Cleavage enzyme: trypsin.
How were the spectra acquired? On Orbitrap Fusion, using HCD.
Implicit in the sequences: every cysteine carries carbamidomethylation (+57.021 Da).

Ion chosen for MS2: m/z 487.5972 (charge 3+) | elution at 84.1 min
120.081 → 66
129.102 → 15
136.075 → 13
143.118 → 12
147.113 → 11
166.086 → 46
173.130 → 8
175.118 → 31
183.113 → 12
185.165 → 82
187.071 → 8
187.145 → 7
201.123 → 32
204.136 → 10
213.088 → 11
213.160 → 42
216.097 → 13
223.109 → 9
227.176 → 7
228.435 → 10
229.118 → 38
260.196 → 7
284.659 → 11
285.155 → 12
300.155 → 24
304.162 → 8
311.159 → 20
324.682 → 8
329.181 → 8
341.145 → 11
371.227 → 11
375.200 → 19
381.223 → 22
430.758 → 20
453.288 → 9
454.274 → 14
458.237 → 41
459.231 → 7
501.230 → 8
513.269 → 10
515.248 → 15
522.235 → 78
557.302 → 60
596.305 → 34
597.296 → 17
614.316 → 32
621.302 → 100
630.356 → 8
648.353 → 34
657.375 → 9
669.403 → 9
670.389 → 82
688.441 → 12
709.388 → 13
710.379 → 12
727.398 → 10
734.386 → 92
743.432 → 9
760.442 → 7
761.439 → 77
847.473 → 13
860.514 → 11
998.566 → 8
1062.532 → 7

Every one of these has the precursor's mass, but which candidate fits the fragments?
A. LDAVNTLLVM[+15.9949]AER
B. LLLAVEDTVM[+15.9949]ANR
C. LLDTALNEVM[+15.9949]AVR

Pick A, LDAVNTLLVM[+15.9949]AER. Number of matched b and y ions: 13 for A, 2 for B and 2 for C.

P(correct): 99%
What each peak is: 175.12 (y1), 201.12 (a2), 229.12 (b2), 285.16 (internal AVN), 300.16 (b3), 304.16 (y2), 311.16 (y5++), 329.18 (internal NTL), 375.20 (y3), 458.24 (y4-CH4SO), 513.27 (b5), 522.24 (y4), 557.30 (y5-CH4SO), 596.31 (b6-H2O), 614.32 (b6), 621.30 (y5), 670.39 (y6-CH4SO), 709.39 (b7-H2O), 710.38 (b7-NH3), 727.40 (b7), 734.39 (y6), 847.47 (y7), 998.57 (y9-CH4SO)